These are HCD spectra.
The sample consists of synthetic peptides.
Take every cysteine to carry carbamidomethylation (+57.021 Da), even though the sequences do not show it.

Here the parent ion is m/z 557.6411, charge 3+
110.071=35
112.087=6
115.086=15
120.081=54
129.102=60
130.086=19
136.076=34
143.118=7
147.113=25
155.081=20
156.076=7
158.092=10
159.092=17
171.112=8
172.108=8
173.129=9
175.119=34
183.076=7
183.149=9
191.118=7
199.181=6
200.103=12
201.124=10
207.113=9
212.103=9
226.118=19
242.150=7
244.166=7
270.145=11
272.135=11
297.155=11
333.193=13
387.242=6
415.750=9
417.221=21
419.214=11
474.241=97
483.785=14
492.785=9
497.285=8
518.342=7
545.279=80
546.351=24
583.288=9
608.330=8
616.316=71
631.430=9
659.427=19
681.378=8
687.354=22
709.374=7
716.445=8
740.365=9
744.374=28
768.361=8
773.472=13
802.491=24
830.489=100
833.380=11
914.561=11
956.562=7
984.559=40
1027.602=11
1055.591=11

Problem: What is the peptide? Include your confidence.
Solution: RYLLLGGGPGAAAGGAGGR
Confidence: confident

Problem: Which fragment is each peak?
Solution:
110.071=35 none
112.087=6 immonium R-NH3
115.086=15 none
120.081=54 none
129.102=60 none
130.086=19 none
136.076=34 immonium Y
143.118=7 int. LG-CO
147.113=25 none
155.081=20 int. GP
156.076=7 none
158.092=10 y1-NH3
159.092=17 none
171.112=8 int. LG
172.108=8 none
173.129=9 none
175.119=34 y1
183.076=7 none
183.149=9 none
191.118=7 none
199.181=6 none
200.103=12 int. GAA
201.124=10 none
207.113=9 none
212.103=9 int. GGP
226.118=19 int. PGA
242.150=7 none
244.166=7 none
270.145=11 none
272.135=11 y3-NH3
297.155=11 int. PGAA
333.193=13 none
387.242=6 b7^2
415.750=9 b8^2
417.221=21 y5
419.214=11 none
474.241=97 y6
483.785=14 b10-H2O^2
492.785=9 b10^2
497.285=8 none
518.342=7 none
545.279=80 y7
546.351=24 none
583.288=9 none
608.330=8 none
616.316=71 y8
631.430=9 a5
659.427=19 b5
681.378=8 none
687.354=22 y9
709.374=7 none
716.445=8 b6
740.365=9 none
744.374=28 y10
768.361=8 none
773.472=13 b7
802.491=24 a8
830.489=100 b8
833.380=11 none
914.561=11 none
956.562=7 a10
984.559=40 b10
1027.602=11 a11
1055.591=11 b11

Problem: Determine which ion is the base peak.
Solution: The identity of the m/z 830.489 peak is b8: the first 8 residues (RYLLLGGG), charge 1+.

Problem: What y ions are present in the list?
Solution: y1, y5, y6, y7, y8, y9 and y10.

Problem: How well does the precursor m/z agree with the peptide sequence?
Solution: Since the calculated m/z is 557.6410, the error works out to +0.1 ppm.

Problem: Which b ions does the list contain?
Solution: b5, b6, b7, b8, b10 and b11.